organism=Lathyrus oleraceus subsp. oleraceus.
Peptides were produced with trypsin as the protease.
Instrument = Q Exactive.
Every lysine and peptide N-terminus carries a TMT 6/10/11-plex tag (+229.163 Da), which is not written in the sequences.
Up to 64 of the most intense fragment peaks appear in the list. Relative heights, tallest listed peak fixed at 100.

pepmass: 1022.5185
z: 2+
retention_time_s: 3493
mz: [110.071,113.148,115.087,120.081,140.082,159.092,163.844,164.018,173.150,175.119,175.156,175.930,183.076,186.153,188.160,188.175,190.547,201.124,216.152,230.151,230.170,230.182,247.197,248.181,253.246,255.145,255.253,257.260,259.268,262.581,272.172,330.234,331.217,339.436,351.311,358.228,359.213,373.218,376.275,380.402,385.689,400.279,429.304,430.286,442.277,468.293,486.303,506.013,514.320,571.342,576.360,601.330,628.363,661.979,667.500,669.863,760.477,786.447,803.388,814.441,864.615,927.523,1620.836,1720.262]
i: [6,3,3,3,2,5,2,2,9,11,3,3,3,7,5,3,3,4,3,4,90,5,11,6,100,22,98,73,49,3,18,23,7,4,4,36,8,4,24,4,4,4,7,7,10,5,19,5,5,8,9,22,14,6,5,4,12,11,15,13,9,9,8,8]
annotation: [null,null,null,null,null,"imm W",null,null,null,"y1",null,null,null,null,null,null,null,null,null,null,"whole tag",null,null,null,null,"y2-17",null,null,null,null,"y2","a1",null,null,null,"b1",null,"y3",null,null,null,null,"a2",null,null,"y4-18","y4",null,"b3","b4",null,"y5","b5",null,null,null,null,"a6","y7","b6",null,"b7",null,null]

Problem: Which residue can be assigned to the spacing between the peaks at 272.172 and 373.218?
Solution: Peak-to-peak difference 101.046; matches threonine (T), residue mass 101.048.

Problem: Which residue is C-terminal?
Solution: Arginine (R).

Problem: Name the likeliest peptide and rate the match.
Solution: {"QVGGGWLAQDSDDLTPR": "99%"}

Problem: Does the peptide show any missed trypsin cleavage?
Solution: Zero.